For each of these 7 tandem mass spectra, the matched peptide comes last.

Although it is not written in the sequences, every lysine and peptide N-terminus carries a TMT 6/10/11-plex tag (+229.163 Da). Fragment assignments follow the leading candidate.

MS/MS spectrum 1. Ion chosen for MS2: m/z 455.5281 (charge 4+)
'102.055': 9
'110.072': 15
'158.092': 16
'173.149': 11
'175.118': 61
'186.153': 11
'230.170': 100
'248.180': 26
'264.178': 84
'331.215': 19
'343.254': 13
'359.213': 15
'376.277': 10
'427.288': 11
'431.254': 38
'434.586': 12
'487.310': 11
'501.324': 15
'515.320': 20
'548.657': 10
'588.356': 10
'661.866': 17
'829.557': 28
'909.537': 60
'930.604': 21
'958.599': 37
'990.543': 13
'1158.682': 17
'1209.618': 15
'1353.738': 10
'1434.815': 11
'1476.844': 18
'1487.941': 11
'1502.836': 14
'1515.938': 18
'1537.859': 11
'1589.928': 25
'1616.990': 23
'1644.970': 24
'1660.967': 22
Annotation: 102.055 = imm. E | 158.092 = y1-NH3 | 175.118 = y1 | 230.170 = cleaved tag | 331.215 = y3 2+ | 343.254 = b1 | 431.254 = y5 2+ | 515.320 = b5 2+ | 829.557 = b3 | 930.604 = a4 | 958.599 = b4 | 990.543 = y6 | 1158.682 = b6 | 1476.844 = y8 | 1487.941 = a7 | 1515.938 = b7 | 1616.990 = a8 | 1644.970 = b8
Best match: IKEEAEKER
Conf.: very high
Not ruled out: none found
Precursor mass error: +0.7 ppm; Share of listed intensity explained: 53%

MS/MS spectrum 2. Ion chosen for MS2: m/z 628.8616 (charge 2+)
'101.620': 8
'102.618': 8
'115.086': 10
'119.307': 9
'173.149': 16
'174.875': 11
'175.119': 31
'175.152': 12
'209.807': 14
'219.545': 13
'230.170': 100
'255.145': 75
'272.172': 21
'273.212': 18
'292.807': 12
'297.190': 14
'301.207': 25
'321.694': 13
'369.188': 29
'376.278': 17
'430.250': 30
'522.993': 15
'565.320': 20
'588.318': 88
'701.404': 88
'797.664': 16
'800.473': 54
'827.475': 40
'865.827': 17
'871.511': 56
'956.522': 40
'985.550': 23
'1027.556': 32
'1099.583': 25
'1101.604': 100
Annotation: 175.119 = y1 | 230.170 = cleaved tag | 255.145 = y2-NH3 | 272.172 = y2 | 273.212 = a1 | 301.207 = b1 | 369.188 = y3-NH3 | 430.250 = b2 | 588.318 = b4 | 701.404 = b5 | 800.473 = b6 | 827.475 = y8 | 871.511 = b7 | 956.522 = y9 | 985.550 = b8
Best match: AESAIVANPR
Conf.: very high
Not ruled out: none found
Precursor mass error: -0.1 ppm; Share of listed intensity explained: 65%

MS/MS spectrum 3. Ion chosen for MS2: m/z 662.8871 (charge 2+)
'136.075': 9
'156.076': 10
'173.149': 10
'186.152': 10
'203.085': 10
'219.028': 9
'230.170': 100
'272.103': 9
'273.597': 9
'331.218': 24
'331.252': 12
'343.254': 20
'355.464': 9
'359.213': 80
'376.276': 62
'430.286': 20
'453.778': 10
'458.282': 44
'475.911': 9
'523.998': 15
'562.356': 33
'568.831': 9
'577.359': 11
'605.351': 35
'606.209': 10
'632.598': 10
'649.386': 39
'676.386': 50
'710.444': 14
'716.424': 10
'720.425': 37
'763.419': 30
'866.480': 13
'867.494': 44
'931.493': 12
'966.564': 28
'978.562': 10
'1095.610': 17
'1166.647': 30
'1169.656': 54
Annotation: 230.170 = cleaved tag | 331.218 = a1 | 359.213 = b1 | 376.276 = y1 | 430.286 = a2 | 458.282 = b2 | 562.356 = y2 | 577.359 = a3 | 605.351 = b3 | 649.386 = y3 | 676.386 = b4 | 720.425 = y4 | 763.419 = b5 | 867.494 = y5 | 931.493 = b6-H2O | 966.564 = y6
Best match: EVFASWK
Conf.: very high
Not ruled out: none found
Precursor mass error: +0.3 ppm; Share of listed intensity explained: 66%

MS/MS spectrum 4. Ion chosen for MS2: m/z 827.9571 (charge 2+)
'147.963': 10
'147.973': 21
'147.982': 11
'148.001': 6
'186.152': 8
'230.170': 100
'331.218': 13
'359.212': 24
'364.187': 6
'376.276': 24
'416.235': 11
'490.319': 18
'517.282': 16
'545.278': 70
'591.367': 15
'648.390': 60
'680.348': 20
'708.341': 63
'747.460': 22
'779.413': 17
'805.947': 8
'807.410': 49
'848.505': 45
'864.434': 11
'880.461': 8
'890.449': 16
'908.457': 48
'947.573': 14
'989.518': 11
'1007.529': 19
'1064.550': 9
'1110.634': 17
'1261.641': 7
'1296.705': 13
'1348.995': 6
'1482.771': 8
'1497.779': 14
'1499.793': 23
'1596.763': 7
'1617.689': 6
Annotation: 230.170 = cleaved tag | 331.218 = a1 | 359.212 = b1 | 364.187 = int YVT | 376.276 = y1 | 416.235 = b2 | 490.319 = y2 | 517.282 = a3 | 545.278 = b3 | 591.367 = y3 | 648.390 = y4 | 680.348 = a4 | 708.341 = b4 | 747.460 = y5 | 779.413 = a5 | 807.410 = b5 | 848.505 = y6 | 880.461 = a6 | 890.449 = b6-H2O | 908.457 = b6 | 947.573 = y7 | 989.518 = b7-H2O | 1007.529 = b7 | 1064.550 = b8 | 1110.634 = y8 | 1296.705 = y10
Best match: EGEYVTVGTNK
Conf.: very high
Not ruled out: none found
Precursor mass error: +1.0 ppm; Share of listed intensity explained: 83%

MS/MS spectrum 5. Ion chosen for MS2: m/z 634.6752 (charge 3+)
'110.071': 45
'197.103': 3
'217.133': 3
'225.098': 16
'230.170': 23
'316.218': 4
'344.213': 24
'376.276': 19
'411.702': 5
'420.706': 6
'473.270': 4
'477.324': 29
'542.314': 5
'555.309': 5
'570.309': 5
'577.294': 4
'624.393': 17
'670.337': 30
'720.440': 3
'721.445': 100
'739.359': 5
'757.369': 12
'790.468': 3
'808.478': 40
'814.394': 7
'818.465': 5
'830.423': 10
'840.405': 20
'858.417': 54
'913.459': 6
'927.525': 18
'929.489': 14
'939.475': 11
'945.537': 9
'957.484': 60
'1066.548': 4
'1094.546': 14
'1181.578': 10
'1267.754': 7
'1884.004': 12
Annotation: 110.071 = imm. H | 197.103 = int HS-CO | 225.098 = int HS | 230.170 = cleaved tag | 316.218 = a1 | 344.213 = b1 | 376.276 = y1 | 473.270 = y6 2+ | 477.324 = y2 | 555.309 = b3 | 624.393 = y3 | 670.337 = b4 | 721.445 = y4 | 739.359 = b5-H2O | 757.369 = b5 | 790.468 = y5-H2O | 808.478 = y5 | 830.423 = a6 | 840.405 = b6-H2O | 858.417 = b6 | 927.525 = y6-H2O | 929.489 = a7 | 939.475 = b7-H2O | 945.537 = y6 | 957.484 = b7 | 1066.548 = a8 | 1094.546 = b8 | 1181.578 = b9
Best match: NPNDSTVHSPFTK
Conf.: very high
Not ruled out: none found
Precursor mass error: -0.6 ppm; Share of listed intensity explained: 90%

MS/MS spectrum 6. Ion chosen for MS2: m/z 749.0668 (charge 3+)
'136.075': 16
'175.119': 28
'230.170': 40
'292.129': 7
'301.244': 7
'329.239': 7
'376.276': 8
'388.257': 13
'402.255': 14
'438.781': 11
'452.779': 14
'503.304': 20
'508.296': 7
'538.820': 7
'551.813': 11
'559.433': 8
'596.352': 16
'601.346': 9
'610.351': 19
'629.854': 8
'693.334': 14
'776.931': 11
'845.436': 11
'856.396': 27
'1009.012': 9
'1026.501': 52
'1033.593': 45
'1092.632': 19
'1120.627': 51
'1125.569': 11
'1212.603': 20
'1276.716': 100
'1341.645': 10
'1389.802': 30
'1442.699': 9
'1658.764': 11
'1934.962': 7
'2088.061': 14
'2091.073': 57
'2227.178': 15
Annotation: 136.075 = imm. Y | 175.119 = y1 | 230.170 = cleaved tag | 292.129 = int YQ | 402.255 = b3 2+ | 452.779 = b4 2+ | 508.296 = b5-H2O 2+ | 551.813 = b6-H2O 2+ | 559.433 = a1 | 601.346 = b7-H2O 2+ | 610.351 = b7 2+ | 629.854 = b8-H2O 2+ | 693.334 = y5 | 776.931 = b10 2+ | 856.396 = y6 | 1026.501 = y8 | 1033.593 = b5 | 1092.632 = a6 | 1120.627 = b6 | 1125.569 = y9 | 1212.603 = y10 | 1276.716 = b8 | 1341.645 = y11 | 1389.802 = b9 | 1442.699 = y12 | 1658.764 = y14
Best match: KSETESVGIYQNFER
Conf.: very high
Not ruled out: none found
Precursor mass error: -0.3 ppm; Share of listed intensity explained: 74%

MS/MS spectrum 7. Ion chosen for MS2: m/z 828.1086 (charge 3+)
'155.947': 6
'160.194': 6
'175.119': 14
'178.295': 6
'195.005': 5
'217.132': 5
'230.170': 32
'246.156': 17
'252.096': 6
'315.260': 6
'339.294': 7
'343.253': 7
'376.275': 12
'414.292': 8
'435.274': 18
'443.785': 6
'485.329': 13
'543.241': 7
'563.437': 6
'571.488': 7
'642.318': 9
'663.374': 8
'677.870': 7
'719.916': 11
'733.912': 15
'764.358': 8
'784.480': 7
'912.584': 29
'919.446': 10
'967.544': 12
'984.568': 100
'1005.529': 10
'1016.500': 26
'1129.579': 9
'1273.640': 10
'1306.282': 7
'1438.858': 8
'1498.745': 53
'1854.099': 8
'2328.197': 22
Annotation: 175.119 = y1 | 230.170 = cleaved tag | 246.156 = y2 | 315.260 = a1 | 343.253 = b1 | 414.292 = b2 | 435.274 = b6 2+ | 485.329 = b3 | 543.241 = int PSTQE | 733.912 = b12 2+ | 919.446 = y8 | 967.544 = b7-NH3 | 984.568 = b7 | 1016.500 = y9 | 1129.579 = y10 | 1273.640 = y12 | 1498.745 = y14
Best match: LAALRDDPQGSIPSTQEVEAR
Conf.: very high
Not ruled out: none found
Precursor mass error: +0.5 ppm; Share of listed intensity explained: 63%

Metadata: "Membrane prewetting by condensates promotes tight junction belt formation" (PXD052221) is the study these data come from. The sample material stems from Canis lupus familiaris. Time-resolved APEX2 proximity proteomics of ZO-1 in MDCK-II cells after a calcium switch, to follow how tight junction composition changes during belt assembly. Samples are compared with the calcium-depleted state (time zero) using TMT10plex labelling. The proteins had been digested by trypsin. Measured on Orbitrap Fusion Lumos.